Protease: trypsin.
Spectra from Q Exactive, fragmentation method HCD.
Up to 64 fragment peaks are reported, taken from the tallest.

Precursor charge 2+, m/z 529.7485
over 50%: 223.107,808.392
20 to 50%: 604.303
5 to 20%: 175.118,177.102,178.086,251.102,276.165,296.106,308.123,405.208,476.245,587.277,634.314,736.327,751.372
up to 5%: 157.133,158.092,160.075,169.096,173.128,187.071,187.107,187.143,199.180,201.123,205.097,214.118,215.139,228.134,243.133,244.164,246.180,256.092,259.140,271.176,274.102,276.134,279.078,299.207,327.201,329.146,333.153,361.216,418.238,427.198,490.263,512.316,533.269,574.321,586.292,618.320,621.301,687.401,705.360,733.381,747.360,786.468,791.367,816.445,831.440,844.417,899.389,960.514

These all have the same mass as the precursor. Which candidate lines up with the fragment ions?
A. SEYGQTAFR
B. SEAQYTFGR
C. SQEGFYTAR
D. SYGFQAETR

(D)
Count the b and y ions that match: 1 for A, 1 for B, 1 for C and 9 for D.

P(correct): 99%
Labelled peaks:
y1-NH3	158.092
y1	175.118
GF-CO internal	177.102
GF internal	205.097
a2	223.107
b2	251.102
y2-NH3	259.140
FQ internal	276.134
y2	276.165
b3	308.123
QAE internal	329.146
GFQ internal	333.153
y3	405.208
y4	476.245
y5-H2O	586.292
y5-NH3	587.277
y5	604.303
y6	751.372
y7-NH3	791.367
y7	808.392